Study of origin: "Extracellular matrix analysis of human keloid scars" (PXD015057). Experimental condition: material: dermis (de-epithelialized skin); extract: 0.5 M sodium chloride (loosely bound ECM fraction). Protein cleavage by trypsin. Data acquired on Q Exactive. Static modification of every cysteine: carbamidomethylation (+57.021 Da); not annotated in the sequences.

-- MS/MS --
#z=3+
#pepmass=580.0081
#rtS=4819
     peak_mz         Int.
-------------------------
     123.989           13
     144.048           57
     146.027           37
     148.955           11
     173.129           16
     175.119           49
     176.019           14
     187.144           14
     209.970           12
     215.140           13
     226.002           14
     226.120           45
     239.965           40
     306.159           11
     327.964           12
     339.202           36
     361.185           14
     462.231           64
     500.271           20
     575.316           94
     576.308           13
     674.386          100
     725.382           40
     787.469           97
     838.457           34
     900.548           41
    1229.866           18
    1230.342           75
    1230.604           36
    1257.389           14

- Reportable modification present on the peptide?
  No, nothing to report.

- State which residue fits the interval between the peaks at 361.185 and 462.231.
  Between the peaks lies a gap of 101.046, matching threonine (T), for which the residue mass is 101.048.

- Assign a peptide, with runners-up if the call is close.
  #1 ITEGVPQLLIVLTADR - confident, 99%

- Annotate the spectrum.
  y(1) (175.119), a(2) (187.144), b(2) (215.140), internal-PQ (226.120), internal-PQL (339.202), y(3) (361.185), y(4) (462.231), b(5) (500.271), y(5) (575.316), y(6) (674.386), b(7) (725.382), y(7) (787.469), b(8) (838.457), y(8) (900.548)

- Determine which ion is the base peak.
  At m/z 674.386: y(6), corresponding to the last 6 residues (VLTADR), charge 1+.

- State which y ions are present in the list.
  y1, y3, y4, y5, y6, y7 and y8.